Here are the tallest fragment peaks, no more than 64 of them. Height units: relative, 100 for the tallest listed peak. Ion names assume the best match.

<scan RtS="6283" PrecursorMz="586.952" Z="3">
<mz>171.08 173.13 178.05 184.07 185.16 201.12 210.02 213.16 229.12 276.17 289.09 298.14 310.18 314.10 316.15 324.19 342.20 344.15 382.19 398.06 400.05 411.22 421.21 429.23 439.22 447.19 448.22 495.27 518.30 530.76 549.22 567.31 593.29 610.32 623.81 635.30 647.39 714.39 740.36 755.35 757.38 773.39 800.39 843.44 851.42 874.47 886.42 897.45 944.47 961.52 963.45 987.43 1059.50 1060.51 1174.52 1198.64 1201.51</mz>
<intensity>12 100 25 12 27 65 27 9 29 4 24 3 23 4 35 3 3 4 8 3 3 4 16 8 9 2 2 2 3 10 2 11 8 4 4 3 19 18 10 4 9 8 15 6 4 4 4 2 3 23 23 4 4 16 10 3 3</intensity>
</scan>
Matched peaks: no assignments
Best hit: unidentified
Neutral mass: 1757.834 Da

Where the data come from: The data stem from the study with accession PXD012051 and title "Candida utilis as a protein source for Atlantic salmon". Sampled organism(s): Salmo salar. Atlantic salmon were fed a fishmeal control diet or diets with soybean meal and/or Candida utilis yeast to study distal intestine responses and plasma proteome changes. Plasma from four fish per diet (fishmeal, soybean meal, soybean meal plus 200 g/kg C. utilis, fishmeal plus 200 g/kg C. utilis) was sampled after 30 days of feeding and analysed by label-free proteomics. Conditions of this sample: material: blood plasma. Protein cleavage by trypsin. Note that the instrument was Q Exactive.